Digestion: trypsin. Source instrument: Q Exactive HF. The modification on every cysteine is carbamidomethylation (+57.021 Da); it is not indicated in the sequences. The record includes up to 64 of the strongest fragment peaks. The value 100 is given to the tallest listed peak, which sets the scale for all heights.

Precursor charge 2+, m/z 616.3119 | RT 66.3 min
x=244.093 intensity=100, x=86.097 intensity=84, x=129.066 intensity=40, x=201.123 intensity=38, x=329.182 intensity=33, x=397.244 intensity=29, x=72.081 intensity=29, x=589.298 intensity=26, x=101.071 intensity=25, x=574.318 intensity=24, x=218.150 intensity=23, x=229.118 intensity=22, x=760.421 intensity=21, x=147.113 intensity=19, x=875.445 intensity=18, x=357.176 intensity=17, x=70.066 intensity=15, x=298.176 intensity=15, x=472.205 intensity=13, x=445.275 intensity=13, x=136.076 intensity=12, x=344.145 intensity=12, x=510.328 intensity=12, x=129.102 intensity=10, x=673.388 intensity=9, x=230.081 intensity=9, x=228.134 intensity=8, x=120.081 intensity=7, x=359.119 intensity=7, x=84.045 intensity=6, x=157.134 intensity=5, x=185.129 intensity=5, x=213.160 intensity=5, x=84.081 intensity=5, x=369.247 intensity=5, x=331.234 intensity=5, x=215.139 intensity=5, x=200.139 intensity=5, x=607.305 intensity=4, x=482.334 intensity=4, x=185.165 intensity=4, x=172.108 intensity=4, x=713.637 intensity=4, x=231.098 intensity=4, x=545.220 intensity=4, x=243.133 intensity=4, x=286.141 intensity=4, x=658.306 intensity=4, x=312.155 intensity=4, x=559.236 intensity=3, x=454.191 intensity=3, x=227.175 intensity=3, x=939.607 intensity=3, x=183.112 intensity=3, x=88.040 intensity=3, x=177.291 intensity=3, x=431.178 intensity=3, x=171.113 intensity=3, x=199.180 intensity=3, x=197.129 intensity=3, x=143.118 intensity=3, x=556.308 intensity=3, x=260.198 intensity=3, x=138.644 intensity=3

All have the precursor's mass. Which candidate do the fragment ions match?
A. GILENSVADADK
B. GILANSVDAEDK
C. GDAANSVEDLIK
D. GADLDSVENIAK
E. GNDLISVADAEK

Best fit: D

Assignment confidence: 99%
Matched peaks:
- 147.11: y1
- 218.15: y2
- 331.23: y3
- 445.28: y4
- 574.32: y5
- 673.39: y6
- 760.42: y7
- 875.45: y8
- 129.07: b2
- 244.09: b3
- 357.18: b4
- 472.21: b5
- 559.24: b6
- 658.31: b7
- 129.10: y1-H2O
- 200.14: y2-H2O
- 201.12: y2-NH3
- 556.31: y5-H2O
- 454.19: b5-H2O
- 101.07: a2
- 329.18: a4
- 607.31: parent-H2O++
- 157.13: IA-CO internal
- 185.13: IA internal
- 228.13: NI internal
- 229.12: DL internal
- 344.15: DLD internal
- 431.18: DLDS internal
- 72.08: imm V
- 84.05: imm E-H2O
- 84.08: imm K-NH3
- 86.10: imm L/I
- 88.04: imm D